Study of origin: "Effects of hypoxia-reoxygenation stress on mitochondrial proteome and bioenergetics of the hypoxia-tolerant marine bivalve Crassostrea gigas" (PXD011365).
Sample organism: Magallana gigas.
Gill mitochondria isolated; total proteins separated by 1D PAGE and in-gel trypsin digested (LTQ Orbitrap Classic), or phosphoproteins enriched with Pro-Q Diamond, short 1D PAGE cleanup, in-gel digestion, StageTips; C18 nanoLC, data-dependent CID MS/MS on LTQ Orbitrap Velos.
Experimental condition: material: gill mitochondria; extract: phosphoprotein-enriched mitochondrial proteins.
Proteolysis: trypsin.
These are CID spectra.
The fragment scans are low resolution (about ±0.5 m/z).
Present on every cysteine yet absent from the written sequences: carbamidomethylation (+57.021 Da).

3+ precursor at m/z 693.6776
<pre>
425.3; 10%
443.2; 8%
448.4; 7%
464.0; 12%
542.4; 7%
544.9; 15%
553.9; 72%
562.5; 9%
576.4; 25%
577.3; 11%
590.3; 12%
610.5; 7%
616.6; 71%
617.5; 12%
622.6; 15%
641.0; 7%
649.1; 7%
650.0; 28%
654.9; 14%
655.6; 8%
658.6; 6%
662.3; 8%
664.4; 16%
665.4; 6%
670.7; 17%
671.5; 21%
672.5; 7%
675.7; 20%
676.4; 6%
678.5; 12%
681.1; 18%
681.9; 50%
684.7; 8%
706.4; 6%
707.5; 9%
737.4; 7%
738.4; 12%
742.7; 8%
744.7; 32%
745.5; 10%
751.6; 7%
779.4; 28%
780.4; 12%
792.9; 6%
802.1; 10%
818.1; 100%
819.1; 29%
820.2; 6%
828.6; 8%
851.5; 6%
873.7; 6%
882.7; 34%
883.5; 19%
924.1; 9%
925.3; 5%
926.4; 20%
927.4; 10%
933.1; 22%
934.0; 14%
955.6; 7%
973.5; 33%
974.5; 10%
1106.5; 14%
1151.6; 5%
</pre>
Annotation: 553.9 y9 2+, 973.5 b9, 671.5 b13 2+, 1106.5 y9, 738.4 y5, 802.1 y14 2+, 974.5 b9 iso1, 751.6 y13 2+, 955.6 b9-H2O, 610.5 y10 2+, 792.9 y14-H2O 2+, 851.5 y6, 706.4 b6
Leading candidate: EYIATQGPIPGTIDDFWR
Probability correct: 90%
Next best: none
Mods: none; Calculated mass: 2078.0109 Da; Precursor error: +0.0 ppm; Explained intensity: 20%; Precursor neutral mass: 2078.011 Da; Order not shown by the fragments: E1-A4, G7-P8, P10-T12, D14-R18